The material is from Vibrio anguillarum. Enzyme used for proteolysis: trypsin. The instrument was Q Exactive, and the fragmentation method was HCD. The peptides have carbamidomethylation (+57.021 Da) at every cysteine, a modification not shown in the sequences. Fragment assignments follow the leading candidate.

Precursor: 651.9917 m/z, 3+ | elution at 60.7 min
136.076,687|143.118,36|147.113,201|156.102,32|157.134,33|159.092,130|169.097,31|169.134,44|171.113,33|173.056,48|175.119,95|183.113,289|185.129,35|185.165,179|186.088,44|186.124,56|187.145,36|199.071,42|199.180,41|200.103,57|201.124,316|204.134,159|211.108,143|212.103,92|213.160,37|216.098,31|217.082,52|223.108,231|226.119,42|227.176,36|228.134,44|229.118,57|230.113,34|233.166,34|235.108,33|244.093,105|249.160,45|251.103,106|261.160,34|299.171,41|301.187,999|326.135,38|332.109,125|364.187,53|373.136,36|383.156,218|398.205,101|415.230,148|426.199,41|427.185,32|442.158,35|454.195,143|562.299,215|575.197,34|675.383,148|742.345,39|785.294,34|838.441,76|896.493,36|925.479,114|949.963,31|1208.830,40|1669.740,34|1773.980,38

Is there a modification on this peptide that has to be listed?
The answer is no.

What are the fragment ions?
136.076 is imm Y, 147.113 is y1, 173.056 is int(DG), 186.124 is y2-18, 199.071 is int(SE-18), 199.180 is int(LL-28), 201.124 is a2, 204.134 is y2, 211.108 is b2-18, 212.103 is int(NP), 216.098 is int(GAS), 217.082 is int(SE), 223.108 is int(SY-28), 227.176 is int(LL), 229.118 is b2, 233.166 is int(LF-28), 244.093 is int(DGA), 251.103 is int(SY), 261.160 is int(LF), 301.187 is y3, 326.135 is b3-18, 332.109 is int(SED), 364.187 is int(LSY), 383.156 is b4-18, 398.205 is y4-17, 415.230 is y4, 454.195 is b5-18, 562.299 is y5, 675.383 is y6, 785.294 is b8-18, 838.441 is y7, 925.479 is y8

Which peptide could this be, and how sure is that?
#1 EVDGASEDLLSYLFNPGK (confidence 90%)

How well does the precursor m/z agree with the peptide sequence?
Error +8.5 ppm vs. calculated m/z 651.9862.

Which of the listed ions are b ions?
b2.